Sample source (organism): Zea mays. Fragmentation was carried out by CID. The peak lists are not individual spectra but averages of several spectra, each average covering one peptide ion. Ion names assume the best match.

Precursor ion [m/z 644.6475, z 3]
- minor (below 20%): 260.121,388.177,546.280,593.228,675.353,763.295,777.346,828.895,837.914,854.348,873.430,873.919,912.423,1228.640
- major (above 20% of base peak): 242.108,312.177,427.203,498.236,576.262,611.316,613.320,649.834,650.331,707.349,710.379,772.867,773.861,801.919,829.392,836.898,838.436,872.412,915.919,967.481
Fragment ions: y2 at 312.177 | y3 at 427.203 | y4 at 498.236 | y5 at 611.316 | y6 at 710.379 | y7 at 838.436 | y8 at 967.481 | y11^2 at 649.834 | y12^2 at 707.349 | y13^2 at 772.867 | y14^2 at 836.898 | y15^2 at 872.412 | y16^2 at 915.919 | b3 at 260.121 | b4 at 388.177 | b3-H2O at 242.108 | y11^2 M+1 at 650.331
Best hit: TSAQMDAFLEQVIADHR (prob. 0.99)
Calculated mass: 1930.9207 Da
Order taken from the database: A7-L9, H16-R17